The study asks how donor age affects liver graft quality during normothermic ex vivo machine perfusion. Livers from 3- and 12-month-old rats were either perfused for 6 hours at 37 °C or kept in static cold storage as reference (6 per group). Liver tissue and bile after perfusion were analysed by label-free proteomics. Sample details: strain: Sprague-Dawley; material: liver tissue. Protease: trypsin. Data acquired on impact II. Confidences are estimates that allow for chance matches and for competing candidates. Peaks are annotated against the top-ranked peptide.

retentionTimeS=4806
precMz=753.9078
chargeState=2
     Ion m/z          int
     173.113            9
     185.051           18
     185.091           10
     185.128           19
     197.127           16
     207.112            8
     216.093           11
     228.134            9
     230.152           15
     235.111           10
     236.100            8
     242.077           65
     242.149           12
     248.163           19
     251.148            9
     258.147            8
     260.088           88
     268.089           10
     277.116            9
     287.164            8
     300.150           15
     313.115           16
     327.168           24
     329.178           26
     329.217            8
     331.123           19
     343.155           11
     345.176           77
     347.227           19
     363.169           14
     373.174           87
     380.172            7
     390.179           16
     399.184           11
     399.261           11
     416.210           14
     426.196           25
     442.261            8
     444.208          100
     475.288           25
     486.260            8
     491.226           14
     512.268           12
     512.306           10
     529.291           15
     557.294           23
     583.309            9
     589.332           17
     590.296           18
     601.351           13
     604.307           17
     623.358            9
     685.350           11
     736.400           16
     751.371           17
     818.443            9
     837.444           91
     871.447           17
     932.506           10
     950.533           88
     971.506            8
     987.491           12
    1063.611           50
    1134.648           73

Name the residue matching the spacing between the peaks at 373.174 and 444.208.
Delta = 71.034; match: alanine (A) (residue mass 71.037).

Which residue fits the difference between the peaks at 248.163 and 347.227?
Observed 99.064, residue mass 99.068, matched to valine (V).

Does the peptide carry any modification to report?
No.

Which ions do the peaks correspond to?
185.128,IA internal
228.134,QV internal
230.152,y2-H2O
242.077,b3-H2O
242.149,GIA internal
248.163,y2
258.147,SGI internal
260.088,b3
329.217,y3-H2O
345.176,a4
347.227,y3
363.169,TNF internal
373.174,b4
390.179,NFQ internal
399.261,ALLT internal
426.196,b5-H2O
444.208,b5
475.288,y4
491.226,TNFQ internal
557.294,b6
736.400,y6
837.444,y7
932.506,y8-H2O
950.533,y8
1063.611,y9
1134.648,y10

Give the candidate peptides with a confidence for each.
DSGIALLTNFQVTK - confident, 99%